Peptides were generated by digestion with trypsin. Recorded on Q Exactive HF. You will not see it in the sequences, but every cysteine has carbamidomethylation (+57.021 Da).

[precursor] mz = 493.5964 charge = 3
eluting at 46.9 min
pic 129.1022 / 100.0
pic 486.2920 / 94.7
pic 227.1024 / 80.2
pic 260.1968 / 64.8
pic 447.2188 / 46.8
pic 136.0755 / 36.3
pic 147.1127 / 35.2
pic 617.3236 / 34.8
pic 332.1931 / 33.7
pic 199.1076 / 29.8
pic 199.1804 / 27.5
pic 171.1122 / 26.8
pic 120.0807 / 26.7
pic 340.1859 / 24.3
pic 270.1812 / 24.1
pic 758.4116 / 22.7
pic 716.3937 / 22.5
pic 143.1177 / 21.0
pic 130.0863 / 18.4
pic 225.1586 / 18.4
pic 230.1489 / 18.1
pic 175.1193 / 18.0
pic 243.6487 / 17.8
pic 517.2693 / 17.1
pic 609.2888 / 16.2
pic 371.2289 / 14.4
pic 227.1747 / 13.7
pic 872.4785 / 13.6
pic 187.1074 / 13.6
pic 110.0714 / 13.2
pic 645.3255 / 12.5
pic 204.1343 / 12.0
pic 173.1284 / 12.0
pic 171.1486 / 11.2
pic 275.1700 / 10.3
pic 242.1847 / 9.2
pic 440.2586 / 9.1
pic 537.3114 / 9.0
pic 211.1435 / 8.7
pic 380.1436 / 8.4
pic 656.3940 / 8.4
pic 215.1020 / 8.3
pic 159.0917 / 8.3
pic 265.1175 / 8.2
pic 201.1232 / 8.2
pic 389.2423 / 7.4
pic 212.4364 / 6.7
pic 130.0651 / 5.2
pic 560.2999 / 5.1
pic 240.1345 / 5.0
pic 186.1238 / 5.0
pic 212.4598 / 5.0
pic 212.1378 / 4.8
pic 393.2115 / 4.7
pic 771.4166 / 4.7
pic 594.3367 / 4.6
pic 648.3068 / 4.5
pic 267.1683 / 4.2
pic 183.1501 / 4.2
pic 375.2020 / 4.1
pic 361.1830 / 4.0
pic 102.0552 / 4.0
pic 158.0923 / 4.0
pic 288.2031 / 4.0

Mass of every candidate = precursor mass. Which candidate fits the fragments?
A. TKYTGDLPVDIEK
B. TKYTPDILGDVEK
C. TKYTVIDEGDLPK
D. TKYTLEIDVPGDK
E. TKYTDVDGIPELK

Choice E, TKYTDVDGIPELK.

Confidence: almost certain
Peak assignments: 147.1127 y1 +K | 260.1968 y2 +L | 389.2423 y3 +E | 486.2920 y4 +P | 243.6487 y4^2 | 656.3940 y6 +GI | 771.4166 y7 +D | 230.1489 b2 +TK | 393.2115 b3 +Y | 609.2888 b5 +TD | 129.1022 y1-H2O | 130.0863 y1-NH3 | 242.1847 y2-H2O | 371.2289 y3-H2O | 212.1378 b2-H2O | 375.2020 b3-H2O | 340.1859 internal IPE | 380.1436 internal YTD | 102.0552 E immonium | 136.0755 Y immonium